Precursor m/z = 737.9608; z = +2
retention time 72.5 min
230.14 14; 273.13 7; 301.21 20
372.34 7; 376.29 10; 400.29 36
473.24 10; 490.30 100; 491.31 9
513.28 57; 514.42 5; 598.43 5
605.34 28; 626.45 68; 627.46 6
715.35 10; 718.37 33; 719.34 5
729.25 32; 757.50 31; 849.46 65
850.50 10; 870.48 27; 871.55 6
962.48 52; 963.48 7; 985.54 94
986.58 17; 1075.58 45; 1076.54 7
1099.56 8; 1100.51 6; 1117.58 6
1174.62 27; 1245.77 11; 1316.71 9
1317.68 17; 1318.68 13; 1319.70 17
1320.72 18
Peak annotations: y(1) +K(+229.16) = 376.29; y(2) +N = 490.30; y(3) +D = 605.34; y(4) +L = 718.37; y(5) +M = 849.46; y(6) +I = 962.48; y(7) +L = 1075.58; y(8) +V = 1174.62; b(1) +(+229.16)-A = 301.21; b(2) +V = 400.29; b(3) +L = 513.28; b(4) +I = 626.45; b(5) +M = 757.50; b(6) +L = 870.48; b(7) +D = 985.54; b(8) +N = 1099.56; y(2)-NH3 = 473.24; a(1) = 273.13; a(2) = 372.34; a(4) = 598.43; p-H2O^2 = 729.25; y(2) 13C = 491.31; b(3) 13C = 514.42; b(4) 13C = 627.46; y(4) 13C = 719.34; y(5) 13C = 850.50; b(6) 13C = 871.55; y(6) 13C = 963.48; b(7) 13C = 986.58; y(7) 13C = 1076.54; b(8) 13C = 1100.51
Assignment: (+229.16)-AVLIMLDNK(+229.16) (0.99)
Elemental formula: C61[13C]8H121N13[15N]2O17S; Theoretical neutral mass: 1473.8995 Da; Mass error: +5.1 ppm; Cleavages seen: 8 of 8; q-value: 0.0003; Observed mass: 1473.907 Da; Residues whose order the peaks leave open: none

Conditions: Sample species: Mus musculus. Cleavage enzyme: trypsin. Spectra were acquired by CID fragmentation; the instrument was LTQ Orbitrap Velos. The fragment scans are low resolution (about ±0.5 m/z).